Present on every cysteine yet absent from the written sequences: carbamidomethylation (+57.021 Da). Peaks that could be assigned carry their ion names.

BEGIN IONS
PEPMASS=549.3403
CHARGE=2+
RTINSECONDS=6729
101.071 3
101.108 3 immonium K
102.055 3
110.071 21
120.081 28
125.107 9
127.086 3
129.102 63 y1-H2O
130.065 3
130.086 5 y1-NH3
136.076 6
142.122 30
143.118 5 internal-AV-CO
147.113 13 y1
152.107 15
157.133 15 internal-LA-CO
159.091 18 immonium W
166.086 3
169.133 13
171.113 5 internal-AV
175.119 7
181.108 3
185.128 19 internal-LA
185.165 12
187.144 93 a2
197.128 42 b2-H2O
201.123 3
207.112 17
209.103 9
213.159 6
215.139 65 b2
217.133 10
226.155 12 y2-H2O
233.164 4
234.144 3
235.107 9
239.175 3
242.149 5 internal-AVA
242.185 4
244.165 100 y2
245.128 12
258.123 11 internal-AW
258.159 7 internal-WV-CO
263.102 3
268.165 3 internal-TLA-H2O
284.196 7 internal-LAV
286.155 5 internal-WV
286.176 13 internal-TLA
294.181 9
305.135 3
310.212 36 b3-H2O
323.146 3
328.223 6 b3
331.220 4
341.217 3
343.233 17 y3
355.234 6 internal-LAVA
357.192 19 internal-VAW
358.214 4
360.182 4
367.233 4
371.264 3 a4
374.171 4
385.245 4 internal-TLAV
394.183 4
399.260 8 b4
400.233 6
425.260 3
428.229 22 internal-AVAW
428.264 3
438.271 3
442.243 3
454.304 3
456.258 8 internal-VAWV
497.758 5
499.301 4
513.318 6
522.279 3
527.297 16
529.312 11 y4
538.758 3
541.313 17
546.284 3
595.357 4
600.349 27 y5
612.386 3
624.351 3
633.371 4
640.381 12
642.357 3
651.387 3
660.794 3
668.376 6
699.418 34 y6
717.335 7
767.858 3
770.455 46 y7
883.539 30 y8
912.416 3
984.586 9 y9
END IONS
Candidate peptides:
* LTLAVAWVPK 0.99
Mods: none
Formula: C54H88N12O12
Theoretical neutral mass: 1096.6645 Da
Precursor error: +1.4 ppm
Matched intensity: 66%
Source protein: A disintegrin and metalloproteinase with thrombospondin motifs 15 (ADAMTS15, Q8TE58)
Species: Homo sapiens
Precursor neutral mass: 1096.666 Da
Residues whose order the peaks leave open: none

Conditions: The sample under study is from Homo sapiens. Recorded for this sample: method: strong cation exchange fractionation; extract: strong cation exchange peptide fraction; fraction: SCX fraction X. Proteolysis: trypsin. Fragmentation mode: HCD.